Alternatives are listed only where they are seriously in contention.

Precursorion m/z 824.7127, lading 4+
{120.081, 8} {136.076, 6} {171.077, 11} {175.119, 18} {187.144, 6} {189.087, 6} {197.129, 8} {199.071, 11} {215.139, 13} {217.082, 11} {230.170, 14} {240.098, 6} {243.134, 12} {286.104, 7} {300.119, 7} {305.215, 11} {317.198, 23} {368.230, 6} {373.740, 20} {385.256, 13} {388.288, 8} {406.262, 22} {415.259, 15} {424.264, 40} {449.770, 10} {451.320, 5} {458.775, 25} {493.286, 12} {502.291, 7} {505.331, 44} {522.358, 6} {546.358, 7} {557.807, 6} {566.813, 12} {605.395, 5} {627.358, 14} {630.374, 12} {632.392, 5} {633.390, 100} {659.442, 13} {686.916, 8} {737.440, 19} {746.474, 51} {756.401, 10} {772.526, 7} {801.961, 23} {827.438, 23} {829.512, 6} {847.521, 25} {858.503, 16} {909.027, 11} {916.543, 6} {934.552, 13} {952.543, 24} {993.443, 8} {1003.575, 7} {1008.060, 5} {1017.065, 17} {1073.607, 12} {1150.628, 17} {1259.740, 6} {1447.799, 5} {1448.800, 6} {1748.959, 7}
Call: [+304.2071]-TVQLTSSELESTLETLK[+304.2071]AENQPIR [99%]
Modified residues: a TMTpro tag on the N-terminus and a TMTpro tag on K17; Chemical formula: C130[13C]14H245N33[15N]4O49; Monoisotopic mass: 3294.8168 Da; Explained intensity: 68%; Backbone bonds with an ion: 20 of 23; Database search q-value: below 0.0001; Protein: Leucine-rich PPR motif-containing protein, mitochondrial (LRPPRC, P42704); Residues: 656-679; Protein's organism: Homo sapiens
Interpreted peaks:
175.119  y1
385.256  y3
627.358  y5
756.401  y6
827.438  y7
1259.740  y8
630.374  y8++
686.916  y9++
737.440  y10++
801.961  y11++
858.503  y12++
909.027  y13++
952.543  y14++
1017.065  y15++
1073.607  y16++
406.262  b1
505.331  b2
633.390  b3
746.474  b4
847.521  b5
934.552  b6
1150.628  b8
368.230  y3-NH3
1008.060  y15-H2O++
829.512  b5-H2O
916.543  b6-H2O
1003.575  b7-H2O
605.395  a3
171.077  int TS-H2O
187.144  int LT-CO
189.087  int TS
197.129  int LT-H2O
199.071  int SE-H2O
215.139  int LT
217.082  int SE
243.134  int EL
305.215  tag ion
Likely interfering peptide: [+304.2071]-GLAILSETEFLSC[+57.0215]ANDASIR, 3+, precursor 824.43. Ions: b3 546.358, b4 659.442, b5 772.526, y9 993.443

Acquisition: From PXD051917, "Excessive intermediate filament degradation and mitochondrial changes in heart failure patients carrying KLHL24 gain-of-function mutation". The biological source of the sample is Homo sapiens. Cardiomyocytes were lysed in SDS, reduced, alkylated, digested with trypsin, labelled with TMTpro, pooled and split into 20 high-pH fractions. FFPE heart tissue was digested label-free. Both were run on nanoLC C18 with Orbitrap Exploris 480 DDA. The sample was digested using trypsin. Instrument and fragmentation method: Orbitrap Exploris 480, HCD.